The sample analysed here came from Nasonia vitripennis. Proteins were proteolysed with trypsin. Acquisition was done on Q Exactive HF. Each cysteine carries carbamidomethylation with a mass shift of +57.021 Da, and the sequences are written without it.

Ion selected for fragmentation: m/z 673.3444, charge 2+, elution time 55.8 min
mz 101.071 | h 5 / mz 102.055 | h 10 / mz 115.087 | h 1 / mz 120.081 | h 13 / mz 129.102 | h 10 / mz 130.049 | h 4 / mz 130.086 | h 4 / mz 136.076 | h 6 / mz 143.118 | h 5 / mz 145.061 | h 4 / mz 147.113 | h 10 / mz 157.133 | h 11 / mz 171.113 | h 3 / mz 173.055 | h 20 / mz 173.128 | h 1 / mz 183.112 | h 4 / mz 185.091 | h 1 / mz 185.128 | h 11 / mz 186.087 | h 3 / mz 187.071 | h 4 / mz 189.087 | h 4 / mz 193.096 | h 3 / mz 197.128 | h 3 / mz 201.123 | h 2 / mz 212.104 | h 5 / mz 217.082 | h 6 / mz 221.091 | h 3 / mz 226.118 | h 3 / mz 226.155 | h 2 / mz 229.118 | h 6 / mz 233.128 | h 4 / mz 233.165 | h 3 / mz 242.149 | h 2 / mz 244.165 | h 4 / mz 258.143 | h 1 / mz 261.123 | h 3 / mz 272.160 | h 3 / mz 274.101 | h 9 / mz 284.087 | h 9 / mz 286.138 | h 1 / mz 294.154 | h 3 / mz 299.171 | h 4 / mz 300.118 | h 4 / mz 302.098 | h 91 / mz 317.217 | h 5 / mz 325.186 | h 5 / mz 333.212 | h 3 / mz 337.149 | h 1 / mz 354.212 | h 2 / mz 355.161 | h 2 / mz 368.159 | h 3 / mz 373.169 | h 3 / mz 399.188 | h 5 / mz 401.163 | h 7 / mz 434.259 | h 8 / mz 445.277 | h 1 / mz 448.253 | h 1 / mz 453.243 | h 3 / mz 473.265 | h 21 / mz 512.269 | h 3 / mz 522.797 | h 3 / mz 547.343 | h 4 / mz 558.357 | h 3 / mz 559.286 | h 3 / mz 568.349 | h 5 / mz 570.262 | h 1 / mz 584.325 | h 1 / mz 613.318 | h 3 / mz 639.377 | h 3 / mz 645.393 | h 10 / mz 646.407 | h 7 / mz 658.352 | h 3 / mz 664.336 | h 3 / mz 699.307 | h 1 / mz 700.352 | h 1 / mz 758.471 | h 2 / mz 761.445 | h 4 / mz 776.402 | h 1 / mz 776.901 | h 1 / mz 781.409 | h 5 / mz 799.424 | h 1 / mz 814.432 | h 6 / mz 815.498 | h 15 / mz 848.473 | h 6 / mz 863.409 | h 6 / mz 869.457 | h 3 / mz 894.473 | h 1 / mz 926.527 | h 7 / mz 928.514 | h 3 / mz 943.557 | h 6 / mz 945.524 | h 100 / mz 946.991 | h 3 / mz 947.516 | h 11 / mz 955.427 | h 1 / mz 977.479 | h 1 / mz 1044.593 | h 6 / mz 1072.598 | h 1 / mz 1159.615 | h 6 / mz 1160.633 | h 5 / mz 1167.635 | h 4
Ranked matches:
1) DGEVPSDVITSVK, probability 99%
PTMs: none
Molecular formula: C57H96N14O23
Calculated mass: 1344.6773 Da
Bonds covered: 10 of 12
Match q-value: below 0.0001
Source protein: Eukaryotic translation initiation factor 3 subunit C (A0A7M7QF20)
Protein positions: 498-510
Protein's organism: Nasonia vitripennis
Residues whose order the peaks leave open: D1-G2, S11-V12
Assigned peaks: 102.055 (immonium E), 129.102 (y1-H2O), 130.086 (y1-NH3), 145.061 (a2), 147.113 (y1), 173.055 (b2), 185.091 (int. PS), 187.071 (int. GE), 189.087 (int. TS), 197.128 (int. VP), 201.123 (int. EV-CO), 229.118 (int. EV), 274.101 (a3), 284.087 (b3-H2O), 286.138 (int. GEV), 300.118 (int. PSD), 302.098 (b3), 333.212 (y3), 373.169 (a4), 399.188 (int. VPSD), 401.163 (b4), 434.259 (y4), 473.265 (y9++), 512.269 (int. PSDVI), 522.797 (y10++), 547.343 (y5), 613.318 (int. PSDVIT), 646.407 (y6), 664.336 (precursor-H2O++), 761.445 (y7), 848.473 (y8), 945.524 (y9), 1044.593 (y10)
Probable co-eluting peptide: LASEQGLSLQGLK (2+), giving 185.128 (b2), 272.160 (b3), 317.217 (y3), 445.277 (y4), 558.357 (y5), 645.393 (y6), 758.471 (y7), 815.498 (y8), 943.557 (y9), 1072.598 (y10)